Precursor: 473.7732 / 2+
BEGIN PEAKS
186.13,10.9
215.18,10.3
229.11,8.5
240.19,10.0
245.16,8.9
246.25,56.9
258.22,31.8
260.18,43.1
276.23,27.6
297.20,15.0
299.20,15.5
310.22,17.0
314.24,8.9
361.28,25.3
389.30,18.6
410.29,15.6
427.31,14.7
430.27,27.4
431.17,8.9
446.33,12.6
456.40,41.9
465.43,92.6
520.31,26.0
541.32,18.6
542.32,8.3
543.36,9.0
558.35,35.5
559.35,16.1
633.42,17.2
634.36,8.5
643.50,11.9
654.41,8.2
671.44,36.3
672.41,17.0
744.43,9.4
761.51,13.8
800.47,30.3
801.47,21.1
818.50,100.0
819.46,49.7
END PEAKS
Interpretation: KGQIMIEK 99%
Modified residues: none; Formula: C41H75N11O12S; Theoretical neutral mass: 945.5317 Da; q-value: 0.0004; Residues the ladder does not order: none
What each peak is:
y2	276.23
y3	389.30
y4	520.31
y5	633.42
y6	761.51
y7	818.50
b2	186.13
b3	314.24
b4	427.31
b5	558.35
b6	671.44
b7	800.47
y2-H2O	258.22
y6-NH3	744.43
b3-NH3	297.20
b4-NH3	410.29
b5-NH3	541.32
b6-NH3	654.41
b5-NH3 isotope	542.32
b5 isotope	559.35
y5 isotope	634.36
b6 isotope	672.41
y7 isotope	819.46

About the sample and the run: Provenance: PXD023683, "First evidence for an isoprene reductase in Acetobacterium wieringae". Sample conditions: organism: enrichment culture (Acetobacterium wieringae and Comamonas sp.); material: cells; medium: H2/bicarbonate minimal medium; treatment: no isoprene; time: 10 days. Cleavage enzyme: trypsin. Tandem mass spectra were obtained on Orbitrap Fusion Lumos by means of HCD fragmentation. Fragments were measured at unit resolution, so match them within 0.5 m/z.